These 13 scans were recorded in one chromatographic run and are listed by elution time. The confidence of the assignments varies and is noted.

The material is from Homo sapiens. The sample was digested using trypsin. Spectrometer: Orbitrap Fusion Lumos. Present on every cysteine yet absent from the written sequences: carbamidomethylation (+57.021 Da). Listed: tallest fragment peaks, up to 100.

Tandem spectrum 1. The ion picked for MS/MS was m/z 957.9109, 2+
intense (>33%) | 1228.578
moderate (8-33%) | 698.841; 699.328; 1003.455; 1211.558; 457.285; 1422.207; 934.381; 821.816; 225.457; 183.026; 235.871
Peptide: ECDNPAPQNGGASCPGRK
Probability: 60%
Also possible: anything else, 40%
Matched peaks: 1228.578 y12+; 698.841 y14++; 1003.455 y10+; 1211.558 y12-NH3+; 457.285 y4+

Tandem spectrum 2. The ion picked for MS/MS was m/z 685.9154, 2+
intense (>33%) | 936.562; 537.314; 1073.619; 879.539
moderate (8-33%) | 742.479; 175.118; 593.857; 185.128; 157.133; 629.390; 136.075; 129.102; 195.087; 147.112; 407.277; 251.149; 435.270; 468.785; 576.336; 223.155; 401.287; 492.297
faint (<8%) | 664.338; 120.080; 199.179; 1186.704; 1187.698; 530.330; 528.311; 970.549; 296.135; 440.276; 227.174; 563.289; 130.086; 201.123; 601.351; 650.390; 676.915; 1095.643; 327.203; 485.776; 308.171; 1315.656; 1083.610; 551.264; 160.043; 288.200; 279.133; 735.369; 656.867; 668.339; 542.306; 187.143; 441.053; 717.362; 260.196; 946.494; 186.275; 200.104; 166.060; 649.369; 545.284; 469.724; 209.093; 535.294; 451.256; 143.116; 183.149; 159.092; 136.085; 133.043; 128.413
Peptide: ALLHGHIVELLR
Probability: 99%
Also possible: none
Matched peaks: 936.562 y8+; 537.314 y9++; 1073.619 y9+; 879.539 y7+; 742.479 y6+; 175.118 y1+; 593.857 y10++; 185.128 b2+; 157.133 a2+; 629.390 y5+; 195.087 int(HG); 407.277 a4+; 251.149 int(LH); 435.270 b4+; 468.785 y8++; 223.155 int(LH-CO); 401.287 y3+; 492.297 b5+; 199.179 int(LL-CO); 1186.704 y10+; 1187.698 y10+ isotope; 530.330 y4+; 528.311 y9-H2O++; 970.549 b9+; 440.276 y7++; 227.174 int(LL); 650.390 y11++; 676.915 parent-H2O++; 485.776 b9++; 308.171 int(LHG); 288.200 y2+

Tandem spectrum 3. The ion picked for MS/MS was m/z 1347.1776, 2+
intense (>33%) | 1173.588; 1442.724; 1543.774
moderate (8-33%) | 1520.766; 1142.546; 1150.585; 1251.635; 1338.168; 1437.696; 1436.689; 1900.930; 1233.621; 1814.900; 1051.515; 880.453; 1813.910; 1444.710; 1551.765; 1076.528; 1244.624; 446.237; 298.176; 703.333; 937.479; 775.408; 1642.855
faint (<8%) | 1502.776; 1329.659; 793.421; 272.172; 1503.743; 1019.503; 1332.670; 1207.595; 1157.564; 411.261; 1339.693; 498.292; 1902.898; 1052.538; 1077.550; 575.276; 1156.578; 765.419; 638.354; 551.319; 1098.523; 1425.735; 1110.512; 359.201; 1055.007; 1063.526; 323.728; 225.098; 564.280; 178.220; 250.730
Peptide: SPLLSASHSGNVTPTAPPYLQESSPR
Probability: 99%
Also possible: none
Matched peaks: 1173.588 y10+; 1442.724 y13+; 1543.774 y14+; 1520.766 b16+; 1150.585 b12+; 1251.635 b13+; 1338.168 parent-H2O++; 1900.930 y18+; 1233.621 b13-H2O+; 1814.900 y17+ isotope; 1051.515 b11+; 880.453 b9+; 1813.910 y17+; 1076.528 y9+; 1244.624 y11+; 446.237 y4+; 298.176 b3+; 703.333 y6+; 937.479 b10+; 775.408 b8-H2O+; 1642.855 y15+; 1502.776 b16-H2O+; 793.421 b8+; 272.172 y2+; 1503.743 b16-NH3+; 1019.503 y19++; 411.261 b4+; 498.292 b5+; 575.276 y5+; 1156.578 y10-NH3+; 638.354 b7-H2O+; 551.319 b6-H2O+; 1098.523 y21++; 359.201 y3+; 225.098 int(SH)

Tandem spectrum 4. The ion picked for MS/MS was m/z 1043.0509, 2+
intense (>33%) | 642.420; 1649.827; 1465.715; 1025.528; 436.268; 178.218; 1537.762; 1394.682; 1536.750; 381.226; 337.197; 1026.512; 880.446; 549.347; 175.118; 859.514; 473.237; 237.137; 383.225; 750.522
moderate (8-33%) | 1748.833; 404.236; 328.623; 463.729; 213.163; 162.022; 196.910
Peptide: KAHVLAASVEQATENFLEK
Probability: 90%
Also possible: none
Matched peaks: 1649.827 y15+; 1465.715 y13+; 436.268 b4+; 1537.762 y14+ isotope; 1394.682 y12+; 1536.750 y14+; 337.197 b3+; 880.446 y7+; 549.347 b5+; 859.514 b9-H2O+

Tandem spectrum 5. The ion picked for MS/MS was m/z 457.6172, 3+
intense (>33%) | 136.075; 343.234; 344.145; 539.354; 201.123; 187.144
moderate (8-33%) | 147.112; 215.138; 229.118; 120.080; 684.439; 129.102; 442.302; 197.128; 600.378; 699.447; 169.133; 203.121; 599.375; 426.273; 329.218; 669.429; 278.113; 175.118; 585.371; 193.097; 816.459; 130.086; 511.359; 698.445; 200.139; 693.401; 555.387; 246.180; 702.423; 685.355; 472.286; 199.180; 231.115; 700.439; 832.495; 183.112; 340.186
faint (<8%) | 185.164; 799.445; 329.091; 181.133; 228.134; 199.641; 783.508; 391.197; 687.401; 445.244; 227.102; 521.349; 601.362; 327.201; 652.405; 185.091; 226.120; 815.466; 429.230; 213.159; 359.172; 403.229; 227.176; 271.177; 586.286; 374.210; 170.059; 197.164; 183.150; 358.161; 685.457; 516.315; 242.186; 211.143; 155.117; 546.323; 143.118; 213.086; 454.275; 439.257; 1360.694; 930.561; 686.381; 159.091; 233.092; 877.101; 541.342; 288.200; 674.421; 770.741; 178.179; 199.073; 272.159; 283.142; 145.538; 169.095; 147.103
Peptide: LPPSNPLPLVPVK
Probability: 99%
Also possible: none
Matched peaks: 343.234 y3+; 147.112 y1+; 129.102 y1-H2O+; 442.302 y4+; 816.459 b8+; 130.086 y1-NH3+; 555.387 y5+; 246.180 y2+; 183.150 a2+; 211.143 b2+
Another precursor seems to contribute: MVVLSLPR/2 at m/z 457.78, with 175.118 y1+; 231.115 b2+; 472.286 y4+; 585.371 y5+; 684.439 y6+; 783.508 y7+

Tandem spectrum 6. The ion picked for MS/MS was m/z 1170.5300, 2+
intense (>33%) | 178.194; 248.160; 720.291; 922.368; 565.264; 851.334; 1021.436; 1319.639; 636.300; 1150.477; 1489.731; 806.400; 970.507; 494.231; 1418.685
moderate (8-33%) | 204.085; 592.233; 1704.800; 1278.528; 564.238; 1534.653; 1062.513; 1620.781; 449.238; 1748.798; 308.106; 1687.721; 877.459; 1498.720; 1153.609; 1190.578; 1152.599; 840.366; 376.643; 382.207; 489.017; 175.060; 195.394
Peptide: CFFHQMAVEQGQAGLAAMDTK
Probability: 99%
Also possible: none
Matched peaks: 248.160 y2+; 720.291 b5+; 922.368 b7+; 565.264 y5+; 851.334 b6+; 1021.436 b8+; 1319.639 y13+; 636.300 y6+; 1150.477 b9+; 1489.731 y15+; 806.400 y8+; 494.231 y4+; 1418.685 y14+; 592.233 b4+; 1278.528 b10+; 564.238 a4+; 1534.653 b13+; 1062.513 y11+; 1620.781 y16+; 308.106 b2+; 1687.721 b15-NH3+; 1190.578 y12+

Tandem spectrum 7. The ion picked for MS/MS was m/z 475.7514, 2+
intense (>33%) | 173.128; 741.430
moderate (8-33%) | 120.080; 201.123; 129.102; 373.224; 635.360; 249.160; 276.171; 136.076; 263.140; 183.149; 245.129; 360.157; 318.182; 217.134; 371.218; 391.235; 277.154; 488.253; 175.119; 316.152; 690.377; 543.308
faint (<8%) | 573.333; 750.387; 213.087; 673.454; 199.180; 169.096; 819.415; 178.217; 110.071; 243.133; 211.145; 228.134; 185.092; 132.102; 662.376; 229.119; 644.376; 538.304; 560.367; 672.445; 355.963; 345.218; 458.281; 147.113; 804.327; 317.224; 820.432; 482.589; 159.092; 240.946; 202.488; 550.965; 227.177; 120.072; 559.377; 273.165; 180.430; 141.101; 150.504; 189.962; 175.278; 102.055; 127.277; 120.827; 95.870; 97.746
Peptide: VTDLSM[+15.9949]LR
Probability: 75%
Also possible: anything else, 25%
Matched peaks: 173.128 a2+; 201.123 b2+; 635.360 y5+; 318.182 y5++; 175.119 y1+; 316.152 b3+; 750.387 y6+

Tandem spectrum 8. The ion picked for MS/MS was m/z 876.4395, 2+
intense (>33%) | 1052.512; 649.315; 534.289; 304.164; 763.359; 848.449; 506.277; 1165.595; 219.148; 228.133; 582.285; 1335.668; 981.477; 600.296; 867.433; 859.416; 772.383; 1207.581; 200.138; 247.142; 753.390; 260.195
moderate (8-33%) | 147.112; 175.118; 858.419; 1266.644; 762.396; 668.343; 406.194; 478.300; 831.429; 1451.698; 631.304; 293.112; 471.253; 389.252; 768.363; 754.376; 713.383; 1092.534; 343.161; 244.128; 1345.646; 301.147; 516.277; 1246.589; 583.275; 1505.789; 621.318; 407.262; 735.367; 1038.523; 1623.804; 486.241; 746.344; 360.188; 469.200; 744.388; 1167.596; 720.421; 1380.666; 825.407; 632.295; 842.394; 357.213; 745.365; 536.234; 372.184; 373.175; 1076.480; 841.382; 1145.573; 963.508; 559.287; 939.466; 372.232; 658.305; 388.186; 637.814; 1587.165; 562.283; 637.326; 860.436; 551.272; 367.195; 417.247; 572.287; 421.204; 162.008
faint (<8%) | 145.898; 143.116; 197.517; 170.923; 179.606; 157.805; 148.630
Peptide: KGDANTIANVFDTVMR
Probability: 99%
Also possible: none
Matched peaks: 1052.512 y9+; 506.277 y4+; 1165.595 y10+; 981.477 y8+; 867.433 y7+; 753.390 b8-H2O+; 175.118 y1+; 1266.644 y11+; 768.363 y6+; 754.376 b8-NH3+; 301.147 b3+; 1246.589 b12+; 469.200 b5-NH3+; 372.184 b4+

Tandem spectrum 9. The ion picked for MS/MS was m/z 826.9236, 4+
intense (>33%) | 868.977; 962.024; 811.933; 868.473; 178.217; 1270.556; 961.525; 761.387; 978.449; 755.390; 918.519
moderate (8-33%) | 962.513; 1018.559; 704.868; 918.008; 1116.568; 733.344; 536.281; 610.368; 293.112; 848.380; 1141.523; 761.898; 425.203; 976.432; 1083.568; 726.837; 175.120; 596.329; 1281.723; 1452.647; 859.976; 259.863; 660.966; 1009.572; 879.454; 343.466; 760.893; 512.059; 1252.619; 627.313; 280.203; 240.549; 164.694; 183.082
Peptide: IGHLDPDTEYEISVLLTRPGEGGTGSPGPALR
Probability: 90%
Also possible: none
Matched peaks: 868.977 y18++ isotope; 962.024 y20++ isotope; 811.933 y17++; 868.473 y18++; 1270.556 b11+; 961.525 y20++; 978.449 b9+; 755.390 y16++; 704.868 y15++; 918.008 y19++; 536.281 b5+; 610.368 y6+; 293.112 int(EY); 1141.523 b10+; 425.203 b8++; 726.837 b13-H2O++; 175.120 y1+; 1452.647 b13-H2O+; 1252.619 y14+

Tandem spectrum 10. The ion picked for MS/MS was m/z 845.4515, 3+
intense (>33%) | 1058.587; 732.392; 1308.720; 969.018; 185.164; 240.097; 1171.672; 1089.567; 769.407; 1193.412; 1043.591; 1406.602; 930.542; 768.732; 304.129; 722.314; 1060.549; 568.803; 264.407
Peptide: VLQQEAEIDSIHQLVVGATENIK
Probability: 90%
Also possible: none
Matched peaks: 732.392 y7+; 1308.720 y12+; 969.018 y18++; 185.164 a2+; 1171.672 y11+; 1043.591 y10+; 930.542 y9+

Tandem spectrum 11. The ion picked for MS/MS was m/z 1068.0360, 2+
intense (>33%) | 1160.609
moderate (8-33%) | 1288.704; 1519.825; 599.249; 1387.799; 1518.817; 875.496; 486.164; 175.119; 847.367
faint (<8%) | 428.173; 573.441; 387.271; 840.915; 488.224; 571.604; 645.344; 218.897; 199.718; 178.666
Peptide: EGADMLMVKPGMPYLDIVR
Probability: 90%
Also possible: none
Matched peaks: 1160.609 y10+; 1288.704 y11+; 1519.825 y13+ isotope; 599.249 b6-H2O+; 1518.817 y13+; 875.496 y7+; 486.164 b5-H2O+; 175.119 y1+; 847.367 b8+; 387.271 y3+

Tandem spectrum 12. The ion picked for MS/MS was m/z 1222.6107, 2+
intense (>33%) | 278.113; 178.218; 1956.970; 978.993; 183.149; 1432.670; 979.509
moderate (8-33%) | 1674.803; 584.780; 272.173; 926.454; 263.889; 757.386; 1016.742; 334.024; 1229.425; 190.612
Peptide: YNPIPSVQLMGNGFHFLAGEPR
Probability: 60%
Also possible: anything else, 40%
Matched peaks: 278.113 b2+; 1956.970 y18+; 978.993 y18++; 1432.670 y13+; 272.173 y2+

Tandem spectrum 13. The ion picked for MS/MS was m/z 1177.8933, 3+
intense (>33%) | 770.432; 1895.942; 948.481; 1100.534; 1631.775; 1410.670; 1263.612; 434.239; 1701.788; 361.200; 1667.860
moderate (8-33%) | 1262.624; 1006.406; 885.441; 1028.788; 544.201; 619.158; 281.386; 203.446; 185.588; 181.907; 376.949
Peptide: FDTEEEAIAIANAADVGLAGYFYSQDPAQIWR
Probability: 60%
Also possible: anything else, 40%
Matched peaks: 770.432 y6+; 1100.534 y9+; 1410.670 y11+; 1263.612 y10+; 1701.788 y14+; 361.200 y2+; 885.441 y7+